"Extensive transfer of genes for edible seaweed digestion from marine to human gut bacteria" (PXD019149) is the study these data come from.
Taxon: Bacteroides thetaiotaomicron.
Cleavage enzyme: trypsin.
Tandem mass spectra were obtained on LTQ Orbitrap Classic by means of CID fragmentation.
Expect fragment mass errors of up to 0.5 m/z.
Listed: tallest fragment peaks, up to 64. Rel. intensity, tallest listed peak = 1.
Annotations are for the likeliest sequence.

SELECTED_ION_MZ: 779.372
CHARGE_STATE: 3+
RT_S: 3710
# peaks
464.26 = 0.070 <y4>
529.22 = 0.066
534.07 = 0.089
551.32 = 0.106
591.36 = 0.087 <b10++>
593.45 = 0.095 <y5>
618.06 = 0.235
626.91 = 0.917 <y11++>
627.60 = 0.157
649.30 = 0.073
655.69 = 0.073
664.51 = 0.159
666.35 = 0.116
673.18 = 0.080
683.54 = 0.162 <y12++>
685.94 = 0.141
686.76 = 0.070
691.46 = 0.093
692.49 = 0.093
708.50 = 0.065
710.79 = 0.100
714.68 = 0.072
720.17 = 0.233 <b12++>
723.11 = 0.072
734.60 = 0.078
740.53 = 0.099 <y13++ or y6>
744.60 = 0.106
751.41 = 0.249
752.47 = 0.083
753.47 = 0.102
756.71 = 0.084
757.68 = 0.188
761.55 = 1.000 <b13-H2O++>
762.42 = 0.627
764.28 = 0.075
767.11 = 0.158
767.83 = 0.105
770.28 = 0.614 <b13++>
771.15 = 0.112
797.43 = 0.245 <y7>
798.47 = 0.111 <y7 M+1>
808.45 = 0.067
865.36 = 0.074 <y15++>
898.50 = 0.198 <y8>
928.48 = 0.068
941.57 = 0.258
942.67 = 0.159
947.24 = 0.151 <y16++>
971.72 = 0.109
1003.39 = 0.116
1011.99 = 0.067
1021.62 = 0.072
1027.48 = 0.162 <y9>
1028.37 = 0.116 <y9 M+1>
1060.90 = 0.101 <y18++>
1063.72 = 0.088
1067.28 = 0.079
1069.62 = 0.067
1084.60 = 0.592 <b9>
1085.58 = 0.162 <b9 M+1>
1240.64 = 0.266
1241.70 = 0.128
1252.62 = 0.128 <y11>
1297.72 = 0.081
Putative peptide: TDNLYHLNLPQETGFESTEK
Est. probability: 99%
Formula: C102H154N26O37 | Calculated mass: 2335.0968 Da | Protein: RNA polymerase sigma factor (PO127_14870, A0AAP3SGH2) | Protein positions: 84-103 | Order taken from the database: T1-D2, N3-L4, H6-N8, G14-F15, S17-K20